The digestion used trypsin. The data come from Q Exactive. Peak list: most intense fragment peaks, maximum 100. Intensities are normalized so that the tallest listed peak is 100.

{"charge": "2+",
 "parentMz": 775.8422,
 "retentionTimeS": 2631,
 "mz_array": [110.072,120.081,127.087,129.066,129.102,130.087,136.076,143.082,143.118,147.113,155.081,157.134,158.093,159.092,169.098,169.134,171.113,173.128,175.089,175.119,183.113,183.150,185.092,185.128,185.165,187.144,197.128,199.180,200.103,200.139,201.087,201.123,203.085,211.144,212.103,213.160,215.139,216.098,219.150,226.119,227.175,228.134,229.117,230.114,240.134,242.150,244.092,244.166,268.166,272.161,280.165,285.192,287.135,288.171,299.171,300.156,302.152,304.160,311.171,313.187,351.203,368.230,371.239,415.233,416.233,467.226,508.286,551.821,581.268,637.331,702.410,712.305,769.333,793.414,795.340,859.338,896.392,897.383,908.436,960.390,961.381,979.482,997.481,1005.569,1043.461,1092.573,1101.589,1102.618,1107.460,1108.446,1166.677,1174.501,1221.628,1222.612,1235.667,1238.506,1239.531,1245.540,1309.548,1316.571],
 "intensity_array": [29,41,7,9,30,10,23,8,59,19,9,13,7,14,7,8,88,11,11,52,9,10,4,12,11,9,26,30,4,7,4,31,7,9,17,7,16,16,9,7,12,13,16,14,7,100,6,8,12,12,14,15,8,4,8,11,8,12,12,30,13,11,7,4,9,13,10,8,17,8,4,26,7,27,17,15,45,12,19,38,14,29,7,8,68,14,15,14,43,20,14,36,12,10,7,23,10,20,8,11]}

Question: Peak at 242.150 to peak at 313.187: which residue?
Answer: Observed 71.037, residue mass 71.037, matched to alanine (A).

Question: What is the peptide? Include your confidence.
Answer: GLAAMFTM(ox)MNYER
Est. probability: 95%
Alternative assignments: none in contention

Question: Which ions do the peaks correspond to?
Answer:
120.081: immonium F
136.076: immonium Y
143.118: a2
158.093: y1-NH3
171.113: b2
175.119: y1
242.150: b3
285.192: a4
287.135: y2-NH3
304.160: y2
313.187: b4
467.226: y3
581.268: y4
712.305: y5
795.340: y6-CH4SO
859.338: y6
896.392: y7-CH4SO
960.390: y7
1043.461: y8-CH4SO
1107.460: y8
1174.501: y9-CH4SO
1238.506: y9
1245.540: y10-CH4SO
1309.548: y10
1316.571: y11-CH4SO

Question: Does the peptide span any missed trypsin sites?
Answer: The peptide contains none.

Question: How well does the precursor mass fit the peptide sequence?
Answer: The theoretical m/z is 775.8436, which gives an error of -1.9 ppm.

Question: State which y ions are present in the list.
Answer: y1, y2, y3, y4, y5, y6, y7, y8, y9 and y10.